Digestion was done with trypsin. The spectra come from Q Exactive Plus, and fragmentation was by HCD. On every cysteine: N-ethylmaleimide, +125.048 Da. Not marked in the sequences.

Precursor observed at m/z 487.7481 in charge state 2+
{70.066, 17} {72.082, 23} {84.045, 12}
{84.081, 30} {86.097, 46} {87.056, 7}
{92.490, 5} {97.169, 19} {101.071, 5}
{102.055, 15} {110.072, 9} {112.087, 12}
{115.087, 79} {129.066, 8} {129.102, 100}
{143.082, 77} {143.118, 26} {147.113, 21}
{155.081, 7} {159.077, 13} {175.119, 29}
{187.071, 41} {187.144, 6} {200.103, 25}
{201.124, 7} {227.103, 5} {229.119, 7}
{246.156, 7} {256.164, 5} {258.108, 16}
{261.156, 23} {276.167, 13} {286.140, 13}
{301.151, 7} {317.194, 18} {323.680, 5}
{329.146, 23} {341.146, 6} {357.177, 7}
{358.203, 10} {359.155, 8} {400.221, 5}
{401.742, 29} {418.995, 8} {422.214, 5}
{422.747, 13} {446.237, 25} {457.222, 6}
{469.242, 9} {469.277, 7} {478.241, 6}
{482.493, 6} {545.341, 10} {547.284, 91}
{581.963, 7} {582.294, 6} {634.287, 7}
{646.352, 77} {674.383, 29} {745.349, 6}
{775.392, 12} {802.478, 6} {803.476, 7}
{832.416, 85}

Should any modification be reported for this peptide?
Negative.

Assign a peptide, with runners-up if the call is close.
AAGEVTEAAR (high, 99%)

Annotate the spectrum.
72.082 (imm. V) | 84.045 (imm. E-H2O) | 101.071 (int(AG-CO)) | 102.055 (imm. E) | 112.087 (imm. R-NH3) | 115.087 (a2) | 129.066 (int(AG)) | 143.082 (b2) | 159.077 (int(GE-CO)) | 175.119 (y1) | 187.071 (int(GE)) | 200.103 (b3) | 201.124 (int(VT)) | 229.119 (int(EV)) | 246.156 (y2) | 258.108 (int(AGE)) | 286.140 (int(GEV)) | 301.151 (a4) | 317.194 (y3) | 323.680 (y6(2+)) | 329.146 (b4) | 357.177 (int(AGEV)) | 446.237 (y4) | 547.284 (y5) | 646.352 (y6) | 775.392 (y7) | 832.416 (y8)

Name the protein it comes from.
G9a, isoform B (G9a, M9PGH7), residues 737 to 746.